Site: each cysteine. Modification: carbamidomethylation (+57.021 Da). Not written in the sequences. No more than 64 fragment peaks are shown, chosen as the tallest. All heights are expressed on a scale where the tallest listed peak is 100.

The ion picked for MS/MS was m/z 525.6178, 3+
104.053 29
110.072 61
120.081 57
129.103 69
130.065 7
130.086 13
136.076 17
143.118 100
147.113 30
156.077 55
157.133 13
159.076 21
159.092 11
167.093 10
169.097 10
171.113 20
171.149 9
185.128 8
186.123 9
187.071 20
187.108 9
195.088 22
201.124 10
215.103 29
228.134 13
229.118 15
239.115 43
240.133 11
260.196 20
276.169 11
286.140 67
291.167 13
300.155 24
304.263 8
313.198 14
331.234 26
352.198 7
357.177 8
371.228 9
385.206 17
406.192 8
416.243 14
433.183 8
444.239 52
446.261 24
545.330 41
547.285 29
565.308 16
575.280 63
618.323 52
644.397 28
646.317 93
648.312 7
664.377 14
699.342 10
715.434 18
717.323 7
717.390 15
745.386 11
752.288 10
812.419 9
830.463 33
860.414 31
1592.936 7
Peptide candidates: {"RGVMMAVDAVVDALK": "very high, 99%"}
Modified residues: none; Monoisotopic mass: 1573.8320 Da; Error: -0.3 ppm; Residues the ladder does not order: R1-V3
Peaks accounted for:
- 147.113: y(1)
- 260.196: y(2)
- 331.234: y(3)
- 446.261: y(4)
- 545.330: y(5)
- 644.397: y(6)
- 715.434: y(7)
- 830.463: y(8)
- 313.198: b(3)
- 444.239: b(4)
- 575.280: b(5)
- 646.317: b(6)
- 745.386: b(7)
- 860.414: b(8)
- 129.103: y(1)-H2O
- 130.086: y(1)-NH3
- 416.243: a(4)
- 547.285: a(5)
- 618.323: a(6)
- 717.390: a(7)
- 286.140: internal-AVD
- 300.155: internal-DAL
- 357.177: internal-AVDA
- 385.206: internal-VDAV
- 104.053: Imm-M

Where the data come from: The biological source of the sample is Macrostomum lignano. Cleavage enzyme: trypsin. The instrument in this experiment was Q Exactive; ions were fragmented by HCD.